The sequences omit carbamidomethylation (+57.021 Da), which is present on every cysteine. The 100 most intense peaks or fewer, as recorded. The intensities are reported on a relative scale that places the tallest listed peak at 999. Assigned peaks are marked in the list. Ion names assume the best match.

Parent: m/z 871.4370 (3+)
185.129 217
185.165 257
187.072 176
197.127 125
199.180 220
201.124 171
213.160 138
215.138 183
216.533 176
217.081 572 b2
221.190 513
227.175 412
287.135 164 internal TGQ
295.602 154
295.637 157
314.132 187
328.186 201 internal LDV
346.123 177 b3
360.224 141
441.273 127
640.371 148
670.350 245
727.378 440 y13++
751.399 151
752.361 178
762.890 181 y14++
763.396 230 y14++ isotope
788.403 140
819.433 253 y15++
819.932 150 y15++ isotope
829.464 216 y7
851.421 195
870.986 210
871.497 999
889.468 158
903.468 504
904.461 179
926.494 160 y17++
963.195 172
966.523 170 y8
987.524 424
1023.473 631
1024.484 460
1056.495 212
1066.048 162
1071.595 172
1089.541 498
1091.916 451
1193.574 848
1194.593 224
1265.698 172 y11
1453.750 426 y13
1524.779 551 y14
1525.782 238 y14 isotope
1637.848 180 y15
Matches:
- TDEETGQTIIAGMGELHLDVLVDR: 90%
Mods: none | Monoisotopic mass: 2611.2799 Da | Precursor error: +3.5 ppm | Species: Frankia alni

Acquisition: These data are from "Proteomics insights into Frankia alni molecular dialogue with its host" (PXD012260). Species sampled: Frankia alni ACN14a. Sample details: strain: ACN14a. Peptides were generated by digestion with trypsin. The measurements were made on Q Exactive.